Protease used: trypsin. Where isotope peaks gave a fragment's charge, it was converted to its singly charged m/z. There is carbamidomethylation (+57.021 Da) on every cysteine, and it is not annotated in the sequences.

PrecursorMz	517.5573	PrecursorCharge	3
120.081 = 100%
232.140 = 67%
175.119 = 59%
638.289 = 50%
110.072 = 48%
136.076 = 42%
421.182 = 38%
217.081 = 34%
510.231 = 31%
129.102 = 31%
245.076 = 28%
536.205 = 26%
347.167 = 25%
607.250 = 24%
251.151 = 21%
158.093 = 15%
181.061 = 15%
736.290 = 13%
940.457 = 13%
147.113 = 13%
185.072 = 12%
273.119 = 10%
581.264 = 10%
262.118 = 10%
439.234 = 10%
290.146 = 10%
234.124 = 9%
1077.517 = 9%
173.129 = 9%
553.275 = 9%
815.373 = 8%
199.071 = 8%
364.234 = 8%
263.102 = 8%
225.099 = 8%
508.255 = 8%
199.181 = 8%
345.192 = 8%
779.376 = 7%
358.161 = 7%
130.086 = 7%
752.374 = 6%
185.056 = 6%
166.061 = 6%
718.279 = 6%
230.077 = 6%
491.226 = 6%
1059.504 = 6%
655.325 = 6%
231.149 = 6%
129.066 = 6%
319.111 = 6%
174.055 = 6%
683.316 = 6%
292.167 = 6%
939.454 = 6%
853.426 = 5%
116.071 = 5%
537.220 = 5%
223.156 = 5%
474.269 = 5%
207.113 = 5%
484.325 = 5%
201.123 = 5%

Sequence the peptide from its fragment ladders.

Precursor record: m/z 517.5573 | charge 3+ | neutral mass 1549.650 Da.

The y-ion series, read from the C-terminus, with a start of 19.018 (water plus a proton):
y1 175.119: +156.101 = R
y2 290.146: +115.027 = D
y3 421.182: +131.036 = M
y4 536.205: +115.023 = D
y5 607.250: +71.045 = A
y6 736.290: +129.040 = E
From: last y ion; to: whole peptide (MH+); difference: 814.37 = an open gap

b ions read from the N-terminal end; the starting point is a proton (1.007):
b2 292.167: +291.160 = perhaps K + Y (order unknown)
b3 439.234: +147.067 = F
b4 553.275: +114.041 = N
b6 815.373: +262.098 = perhaps D + F, or M + M (order unknown)

Combined: [291.160]FN[262.098]EADMDR. These steps give only the mass of each gap.

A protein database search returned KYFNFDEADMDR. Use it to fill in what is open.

- KY: calculated 291.158, observed 291.160
- FD: calculated 262.095, observed 262.098
The whole peptide comes to 1549.651 Da, against 1549.650 measured.

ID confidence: near certain, 99%
Matched peaks: 120.08: immonium F, 175.12: y1+, 136.08: immonium Y, 421.18: y3+, 536.21: y4+, 607.25: y5+, 158.09: y1-NH3+, 736.29: y6+, 273.12: y2-NH3+, 439.23: b3+, 290.15: y2+, 553.28: b4+, 815.37: b6+, 718.28: y6-H2O+, 683.32: b5-NH3+, 292.17: b2+